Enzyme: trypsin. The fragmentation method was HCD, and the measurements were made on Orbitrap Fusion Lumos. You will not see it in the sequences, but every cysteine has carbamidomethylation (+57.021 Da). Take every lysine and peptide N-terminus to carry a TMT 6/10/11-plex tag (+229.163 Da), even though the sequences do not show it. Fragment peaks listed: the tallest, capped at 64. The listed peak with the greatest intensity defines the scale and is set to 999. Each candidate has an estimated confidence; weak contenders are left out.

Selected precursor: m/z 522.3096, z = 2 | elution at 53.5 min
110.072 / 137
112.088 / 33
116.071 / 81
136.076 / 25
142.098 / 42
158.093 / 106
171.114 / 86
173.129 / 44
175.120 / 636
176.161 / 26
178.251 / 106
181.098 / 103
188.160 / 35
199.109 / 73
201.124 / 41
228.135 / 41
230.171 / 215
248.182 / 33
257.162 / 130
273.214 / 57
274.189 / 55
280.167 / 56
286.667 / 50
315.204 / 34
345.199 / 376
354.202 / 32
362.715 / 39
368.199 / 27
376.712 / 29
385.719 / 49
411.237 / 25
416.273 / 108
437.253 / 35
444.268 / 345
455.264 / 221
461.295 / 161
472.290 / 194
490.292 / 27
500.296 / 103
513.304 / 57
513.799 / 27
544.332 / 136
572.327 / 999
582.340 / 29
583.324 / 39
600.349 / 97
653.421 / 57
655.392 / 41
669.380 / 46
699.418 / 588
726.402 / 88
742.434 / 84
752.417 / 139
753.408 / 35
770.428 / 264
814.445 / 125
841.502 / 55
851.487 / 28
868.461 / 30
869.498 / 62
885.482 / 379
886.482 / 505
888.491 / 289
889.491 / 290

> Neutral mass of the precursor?
1042.605 Da, the result of (m/z minus 1.00728) times 2.

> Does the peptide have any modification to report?
Nope.

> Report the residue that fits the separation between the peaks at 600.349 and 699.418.
It works out to 99.069, which fits valine (V) (residue mass 99.068).

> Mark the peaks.
175.120 y1
274.189 y2
472.290 y4
600.349 y5
699.418 y6
345.199 b1
444.268 b2
572.327 b3
669.380 b4
770.428 b5
869.498 b6
158.093 y1-17
257.162 y2-17
455.264 y4-17
228.135 y4-17^2
582.340 y5-18
583.324 y5-17
752.417 b5-18
753.408 b5-17
851.487 b6-18
416.273 a2
544.332 a3
742.434 a5
841.502 a6
513.304 p-18^2
513.799 p-17^2
171.114 int PT-28
173.129 int TV-28
181.098 int PT-18
199.109 int PT
201.124 int TV
112.088 imm(R-17)
230.171 tag ion

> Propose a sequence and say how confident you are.
DVQPTVR (confidence 0.99)

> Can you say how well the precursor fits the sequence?
The m/z should be 522.3060 in theory, so the error is +6.9 ppm.

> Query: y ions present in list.
y1, y2, y4, y5 and y6.

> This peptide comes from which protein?
Prokaryotic membrane lipoprotein lipid attachment site profile (Dhaf_2543, B8FUF6), residues 114 to 120.